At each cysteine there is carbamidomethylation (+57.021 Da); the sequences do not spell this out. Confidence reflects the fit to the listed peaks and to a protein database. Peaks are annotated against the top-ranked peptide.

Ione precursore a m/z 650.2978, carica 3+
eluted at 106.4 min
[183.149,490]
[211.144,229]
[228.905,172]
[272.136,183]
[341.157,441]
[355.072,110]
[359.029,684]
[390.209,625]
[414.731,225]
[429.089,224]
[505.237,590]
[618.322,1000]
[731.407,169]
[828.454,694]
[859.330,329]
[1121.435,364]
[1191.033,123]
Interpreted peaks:
* 390.209 = y_4
* 505.237 = y_5
* 618.322 = y_6
* 731.407 = y_7
* 828.454 = y_8
* 414.731 = y_8^2+
* 272.136 = b_2
* 859.330 = b_7
* 1121.435 = b_9
* 341.157 = b_3-H3PO4
* 183.149 = internal-PI-CO
* 211.144 = internal-PI
Top hit: RDS(ph)PPPEFDPILDGTGR
Assignment confidence: 99%
Alternative assignments: none in contention
PTMs: phosphorylation on S3 | Protein: Nicotinic receptor-associated protein 1 (nra-1, Q9XUB9) | Stretches of unproven order: R1-D2, S3-E7, F8-D9, G14-R17

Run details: Sample source (organism): Caenorhabditis elegans. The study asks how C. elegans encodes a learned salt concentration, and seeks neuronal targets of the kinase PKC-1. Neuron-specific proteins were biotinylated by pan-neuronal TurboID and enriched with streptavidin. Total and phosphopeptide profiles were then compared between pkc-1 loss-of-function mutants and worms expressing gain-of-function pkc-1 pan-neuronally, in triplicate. The sample: material: whole animals, neuronal proteins labelled by TurboID; genotype: pan-neuronal pkc-1(A160E) gain of function; pan-neuronal TurboID; time: young adult; extract: streptavidin-enriched proteins, phosphopeptides. The proteins underwent trypsin digestion. Acquisition: HCD on Q Exactive HF.